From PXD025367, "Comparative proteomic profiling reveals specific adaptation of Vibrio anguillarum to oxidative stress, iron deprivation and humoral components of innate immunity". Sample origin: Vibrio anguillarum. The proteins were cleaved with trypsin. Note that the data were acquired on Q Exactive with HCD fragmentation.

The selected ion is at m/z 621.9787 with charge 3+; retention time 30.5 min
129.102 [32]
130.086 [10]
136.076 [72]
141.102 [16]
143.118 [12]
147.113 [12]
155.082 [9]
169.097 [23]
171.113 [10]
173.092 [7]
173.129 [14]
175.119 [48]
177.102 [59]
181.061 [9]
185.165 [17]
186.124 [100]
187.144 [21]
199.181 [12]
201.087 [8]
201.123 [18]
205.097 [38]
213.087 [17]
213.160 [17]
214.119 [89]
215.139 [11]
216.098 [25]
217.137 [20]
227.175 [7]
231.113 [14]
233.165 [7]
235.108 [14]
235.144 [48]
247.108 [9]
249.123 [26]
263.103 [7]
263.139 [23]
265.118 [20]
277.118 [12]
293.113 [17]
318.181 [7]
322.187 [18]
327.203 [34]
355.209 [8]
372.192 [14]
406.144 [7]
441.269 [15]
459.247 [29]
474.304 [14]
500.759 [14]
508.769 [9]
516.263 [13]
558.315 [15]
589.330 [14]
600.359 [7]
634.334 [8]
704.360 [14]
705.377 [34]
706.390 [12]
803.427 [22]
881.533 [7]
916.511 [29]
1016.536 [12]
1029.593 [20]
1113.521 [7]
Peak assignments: {"147.113": "y1", "355.209": "y3", "1113.521": "y10", "277.118": "b2", "129.102": "y1-18", "130.086": "y1-17", "201.123": "y2-17", "372.192": "b3-18", "634.334": "b5-18", "249.123": "a2", "136.076": "imm Y"}
Peptide call: EFLVYVAEDINSEHAK (high, 90%)
PTMs: none
Molecular formula: C84H126N20O28
Calculated monoisotopic mass: 1862.9050 Da
Precursor error: +4.9 ppm
Bonds covered: 4 of 15
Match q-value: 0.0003
Order not shown by the fragments: E1-F2, L3-V6, A7-E13, H14-A15
Likely interfering peptide: NVLLVDDSIVR (2+), giving y1 175.119, b2 214.119, b3 327.203, y4 474.304, y5 589.330, y6 704.360, y7 803.427, y8 916.511, y9 1029.593